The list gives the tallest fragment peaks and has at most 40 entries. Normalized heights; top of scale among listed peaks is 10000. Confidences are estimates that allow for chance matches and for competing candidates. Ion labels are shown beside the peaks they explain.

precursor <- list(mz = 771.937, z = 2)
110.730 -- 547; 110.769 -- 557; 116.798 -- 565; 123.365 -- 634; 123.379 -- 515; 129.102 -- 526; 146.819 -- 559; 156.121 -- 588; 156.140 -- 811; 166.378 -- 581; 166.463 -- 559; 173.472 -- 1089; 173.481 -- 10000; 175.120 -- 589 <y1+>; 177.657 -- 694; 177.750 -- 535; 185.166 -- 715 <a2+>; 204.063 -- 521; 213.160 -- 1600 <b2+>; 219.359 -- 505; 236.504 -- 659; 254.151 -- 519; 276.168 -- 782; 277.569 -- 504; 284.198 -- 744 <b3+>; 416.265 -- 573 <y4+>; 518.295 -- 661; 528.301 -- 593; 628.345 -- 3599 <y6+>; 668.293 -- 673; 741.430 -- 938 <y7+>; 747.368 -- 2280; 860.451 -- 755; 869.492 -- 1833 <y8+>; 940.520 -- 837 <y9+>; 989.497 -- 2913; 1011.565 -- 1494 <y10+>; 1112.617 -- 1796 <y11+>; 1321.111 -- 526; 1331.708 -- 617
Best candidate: VLAFTAAQIPDIAGR
P(correct): 99%
Lower-ranked matches: none found
Mods: none | Elemental formula: C70H115N19O20 | Theoretical neutral mass: 1541.8566 Da | Share of listed intensity explained: 32% | Bonds covered: 10 of 14 | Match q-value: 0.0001 | Precursor neutral mass: 1541.859 Da | Stretches of unproven order: V1-L2, P10-D11, I12-G14
Likely co-fragmented peptide: QGIEQELNDLETR (2+, m/z 772.88): 276.17 -> y2+, 518.30 -> y4+, 747.37 -> y6+, 860.45 -> y7+, 989.50 -> y8+

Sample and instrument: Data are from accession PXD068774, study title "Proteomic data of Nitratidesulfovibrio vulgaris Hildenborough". Sampled organism(s): Nitratidesulfovibrio vulgaris str. Hildenborough. Cell pellets freeze-thaw lysed, deoxycholate, DTT/IAA, in-solution trypsin digestion, BSA spike, C18 ziptip desalting; nanoLC C18 120-min gradient, Orbitrap Fusion positive mode, CID MS2 in ion trap, label-free. Sample details: strain: Hildenborough DSM 644; material: whole cell pellet; treatment: no sulfamethoxazole; dose: 0 µM; medium: hydrogen, acetate, sulfate; time: day 31, late stationary phase; extract: tryptic digest of crude extract. Proteins were proteolysed with trypsin. Tandem mass spectra were obtained on Orbitrap Fusion by means of HCD fragmentation.